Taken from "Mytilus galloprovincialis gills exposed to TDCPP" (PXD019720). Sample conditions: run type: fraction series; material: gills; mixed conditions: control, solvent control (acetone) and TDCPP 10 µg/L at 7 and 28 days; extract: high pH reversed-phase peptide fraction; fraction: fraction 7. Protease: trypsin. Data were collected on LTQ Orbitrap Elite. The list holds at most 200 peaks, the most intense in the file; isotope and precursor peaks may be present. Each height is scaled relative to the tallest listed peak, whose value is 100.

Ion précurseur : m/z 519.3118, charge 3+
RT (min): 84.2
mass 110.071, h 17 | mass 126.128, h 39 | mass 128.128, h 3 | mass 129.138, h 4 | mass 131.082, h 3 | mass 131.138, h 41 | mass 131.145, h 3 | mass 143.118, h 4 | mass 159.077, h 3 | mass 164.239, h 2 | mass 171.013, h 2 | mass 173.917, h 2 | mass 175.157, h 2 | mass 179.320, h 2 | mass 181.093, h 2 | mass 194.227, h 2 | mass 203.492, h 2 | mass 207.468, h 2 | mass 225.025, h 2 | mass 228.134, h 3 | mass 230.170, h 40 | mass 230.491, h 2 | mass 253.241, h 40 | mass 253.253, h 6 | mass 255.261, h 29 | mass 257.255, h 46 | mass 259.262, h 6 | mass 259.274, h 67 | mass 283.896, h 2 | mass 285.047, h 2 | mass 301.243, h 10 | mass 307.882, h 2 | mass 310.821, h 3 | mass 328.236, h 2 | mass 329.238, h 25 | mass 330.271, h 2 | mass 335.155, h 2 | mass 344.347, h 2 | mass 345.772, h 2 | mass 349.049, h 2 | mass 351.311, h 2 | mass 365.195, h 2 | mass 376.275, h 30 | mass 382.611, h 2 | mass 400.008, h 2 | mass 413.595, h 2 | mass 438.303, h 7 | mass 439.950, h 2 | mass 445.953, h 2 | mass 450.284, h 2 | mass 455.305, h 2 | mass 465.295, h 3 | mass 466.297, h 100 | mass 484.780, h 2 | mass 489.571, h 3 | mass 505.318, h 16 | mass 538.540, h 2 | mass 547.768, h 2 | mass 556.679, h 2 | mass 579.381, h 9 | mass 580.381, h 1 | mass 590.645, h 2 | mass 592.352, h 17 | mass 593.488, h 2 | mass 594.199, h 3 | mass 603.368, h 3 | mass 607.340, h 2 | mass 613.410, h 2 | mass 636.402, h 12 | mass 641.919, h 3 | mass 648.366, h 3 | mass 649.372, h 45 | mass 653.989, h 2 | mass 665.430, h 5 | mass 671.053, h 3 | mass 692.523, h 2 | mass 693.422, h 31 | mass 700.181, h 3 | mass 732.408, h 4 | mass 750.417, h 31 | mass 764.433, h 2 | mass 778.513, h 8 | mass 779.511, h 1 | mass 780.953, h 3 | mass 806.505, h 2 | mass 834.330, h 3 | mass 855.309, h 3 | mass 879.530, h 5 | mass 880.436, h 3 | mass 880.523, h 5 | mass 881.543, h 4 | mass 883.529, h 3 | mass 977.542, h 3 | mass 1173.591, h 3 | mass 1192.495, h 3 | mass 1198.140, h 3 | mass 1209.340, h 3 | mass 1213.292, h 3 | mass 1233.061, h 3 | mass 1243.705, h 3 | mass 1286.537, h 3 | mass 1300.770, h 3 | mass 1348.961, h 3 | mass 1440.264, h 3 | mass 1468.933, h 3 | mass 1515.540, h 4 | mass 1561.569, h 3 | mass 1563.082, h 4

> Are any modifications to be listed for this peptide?
Yes, namely a TMT 6/10/11-plex tag on the N-terminus and a TMT 6/10/11-plex tag on K11.

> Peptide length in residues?
It has 11 residues.

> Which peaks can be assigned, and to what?
  376.275 y1 +K(+229.16)
  505.318 y2 +E
  592.352 y3 +S
  649.372 y4 +G
  750.417 y5 +T
  977.542 y8 +GGL
  329.238 b1 +(+229.16)-V
  466.297 b2 +H
  579.381 b3 +I
  636.402 b4 +G
  693.422 b5 +G
  806.505 b6 +L
  732.408 y5-H2O
  301.243 a1
  438.303 a2
  665.430 a5
  778.513 a6
  131.082 internal TG-CO
  159.077 internal TG
  228.134 internal IGG
  365.195 internal HIGG
  110.071 imm(H)
  230.170 tag ion
  126.128 reporter
  128.128 reporter
  129.138 reporter
  131.138 reporter
  131.145 reporter
  580.381 b3 isotope
  779.511 a6 isotope

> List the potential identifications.
(+229.16)-VHIGGLTGSEK(+229.16)
Confidence in the match: 0.99
Competing matches: none in contention

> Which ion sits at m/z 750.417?
The peak at m/z 750.417 belongs to y5, i.e. the last 5 residues (TGSEK), charge 1+.

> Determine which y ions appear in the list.
y1, y2, y3, y4, y5 and y8.